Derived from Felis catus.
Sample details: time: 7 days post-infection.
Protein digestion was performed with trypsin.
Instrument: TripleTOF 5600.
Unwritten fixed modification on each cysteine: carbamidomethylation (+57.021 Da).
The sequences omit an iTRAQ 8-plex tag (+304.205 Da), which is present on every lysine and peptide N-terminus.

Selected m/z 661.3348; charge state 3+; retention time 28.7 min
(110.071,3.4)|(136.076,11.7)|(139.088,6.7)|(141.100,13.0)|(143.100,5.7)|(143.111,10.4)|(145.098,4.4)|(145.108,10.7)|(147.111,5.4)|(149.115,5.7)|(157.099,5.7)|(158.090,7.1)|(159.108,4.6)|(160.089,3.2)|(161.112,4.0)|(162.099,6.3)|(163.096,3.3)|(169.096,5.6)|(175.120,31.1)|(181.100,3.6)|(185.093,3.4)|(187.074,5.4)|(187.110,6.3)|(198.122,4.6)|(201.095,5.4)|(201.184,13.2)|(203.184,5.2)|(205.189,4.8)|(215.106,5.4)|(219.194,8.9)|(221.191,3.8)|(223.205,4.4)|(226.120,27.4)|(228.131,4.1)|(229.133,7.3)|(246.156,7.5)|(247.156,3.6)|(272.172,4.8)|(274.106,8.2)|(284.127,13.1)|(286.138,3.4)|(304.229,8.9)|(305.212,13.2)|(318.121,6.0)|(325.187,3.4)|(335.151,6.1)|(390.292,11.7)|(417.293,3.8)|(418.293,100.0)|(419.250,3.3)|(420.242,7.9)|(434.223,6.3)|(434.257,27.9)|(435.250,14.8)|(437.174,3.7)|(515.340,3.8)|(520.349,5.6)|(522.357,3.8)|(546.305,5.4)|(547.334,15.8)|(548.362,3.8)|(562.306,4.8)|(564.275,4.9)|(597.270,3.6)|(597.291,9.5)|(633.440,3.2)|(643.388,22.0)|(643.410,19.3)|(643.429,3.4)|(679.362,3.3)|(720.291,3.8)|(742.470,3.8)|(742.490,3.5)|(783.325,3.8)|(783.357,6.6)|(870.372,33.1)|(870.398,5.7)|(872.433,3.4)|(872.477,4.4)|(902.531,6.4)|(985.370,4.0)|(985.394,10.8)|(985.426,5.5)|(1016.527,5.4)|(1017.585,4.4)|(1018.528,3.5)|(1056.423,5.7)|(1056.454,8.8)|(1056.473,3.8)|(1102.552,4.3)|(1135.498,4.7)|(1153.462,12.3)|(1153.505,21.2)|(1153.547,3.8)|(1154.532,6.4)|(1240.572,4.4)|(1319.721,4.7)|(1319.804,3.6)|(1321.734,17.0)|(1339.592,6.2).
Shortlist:
#1 LPQVSPADSGEYVCR, secure
Formula: C78[13C]7H136N23[15N]O28S | Theoretical neutral mass: 1980.9882 Da | Precursor error: -2.8 ppm | Source protein: Heparan sulfate proteoglycan 2 (HSPG2, A0ABI8AJX6) | Protein positions: 2119-2133 | Taxon: Felis catus | Precursor neutral mass: 1980.983 Da | Residues whose order the peaks leave open: G10-E11
Interpreted peaks:
m/z 136.076: immonium Y
m/z 158.090: y1-NH3
m/z 175.120: y1
m/z 274.106: internal ADS
m/z 284.127: internal PAD
m/z 305.212: tag ion
m/z 318.121: y2-NH3
m/z 325.187: internal PQV
m/z 335.151: y2
m/z 418.293: b1
m/z 434.223: y3
m/z 515.340: b2
m/z 597.291: y4
m/z 643.410: b3
m/z 742.470: b4
m/z 783.357: y6
m/z 870.372: y7
m/z 985.394: y8
m/z 1056.454: y9
m/z 1135.498: y10-H2O
m/z 1153.505: y10
m/z 1339.592: y12